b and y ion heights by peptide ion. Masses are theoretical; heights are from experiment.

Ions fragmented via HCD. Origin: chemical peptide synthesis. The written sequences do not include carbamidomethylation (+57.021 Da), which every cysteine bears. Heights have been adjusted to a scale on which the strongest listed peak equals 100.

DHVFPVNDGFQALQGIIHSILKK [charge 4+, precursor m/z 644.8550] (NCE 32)
147.113	17	y1
253.093	26	b2
275.208	9	y2
298.645	23	b5²⁺
352.162	44	b3
388.292	13	y3
405.201	8	b7²⁺
462.714	8	b8²⁺
491.225	11	b9²⁺
499.230	100	b4
504.832	17	y9²⁺
564.759	7	b10²⁺
568.861	15	y10²⁺
588.408	12	y5
596.283	33	b5
625.403	45	y11²⁺
660.922	81	y12²⁺
695.351	49	b6
724.951	60	y13²⁺
725.467	61	y6
798.485	24	y14²⁺
809.394	19	b7
826.996	38	y15²⁺
838.551	25	y7
884.509	27	y16²⁺
941.531	52	y17²⁺
981.442	44	b9
1008.656	26	y9
1128.511	8	b10
1136.715	14	y10

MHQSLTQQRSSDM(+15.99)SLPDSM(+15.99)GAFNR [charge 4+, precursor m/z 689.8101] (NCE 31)
175.119	7	y1
269.107	57	b2
397.165	25	b3
436.230	12	y3
505.722	97	y9²⁺
564.289	43	y5
597.281	14	b5
700.323	38	b12²⁺
711.324	12	y6
773.840	31	b13²⁺
774.337	30	b21³⁺
798.356	26	y7
817.357	74	b14²⁺
873.898	19	b15²⁺
913.383	20	y8
1010.436	100	y9

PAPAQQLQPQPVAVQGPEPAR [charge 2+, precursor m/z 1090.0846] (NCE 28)
169.097	4	b2
175.119	2	y1
266.150	2	b3
337.187	5	b4
343.209	7	y3
465.246	10	b5
569.304	4	y5
593.304	12	b6
626.326	12	y6
673.365	2	y13²⁺
706.388	16	b7
737.394	3	y14²⁺
754.384	10	y7
834.447	38	b8
853.453	6	y8
921.995	1	y17²⁺
924.490	9	y9
931.500	2	b9
1006.040	28	y19²⁺
1041.558	3	y20²⁺
1059.558	8	b10
1120.611	20	y11
1248.670	2	y12
1255.679	3	b12
1326.716	2	b13
1345.722	100	y13
1425.785	2	b14
1473.781	17	y14
1553.844	2	b15
1586.865	10	y15
1714.923	6	y16

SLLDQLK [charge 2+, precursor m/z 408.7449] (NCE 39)
147.113	74	y1
201.123	82	b2
260.197	100	y2
314.207	1	b3
388.255	37	y3
429.234	1	b4
503.282	86	y4
616.366	91	y5
729.451	3	y6

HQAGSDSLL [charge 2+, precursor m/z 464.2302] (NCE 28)
132.102	54	y1
245.186	9	y2
266.125	13	b2
298.625	2	b6²⁺
337.162	3	b3
342.141	8	b7²⁺
394.183	3	b4
481.215	6	b5
596.242	17	b6
683.274	100	b7
796.358	42	b8

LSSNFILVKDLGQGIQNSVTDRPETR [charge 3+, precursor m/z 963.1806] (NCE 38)
175.119	100	y1
201.123	79	b2
276.167	66	y2
329.685	31	y5²⁺
402.198	12	b4
502.262	49	y4
549.267	47	b5
658.363	56	y5
829.416	33	y15²⁺
885.958	79	y16²⁺
943.472	42	y17²⁺
1007.519	63	y18²⁺
1057.053	44	y19²⁺
1058.076	24	b20²⁺
1113.595	82	y20²⁺
1170.138	30	y21²⁺
1243.672	18	y22²⁺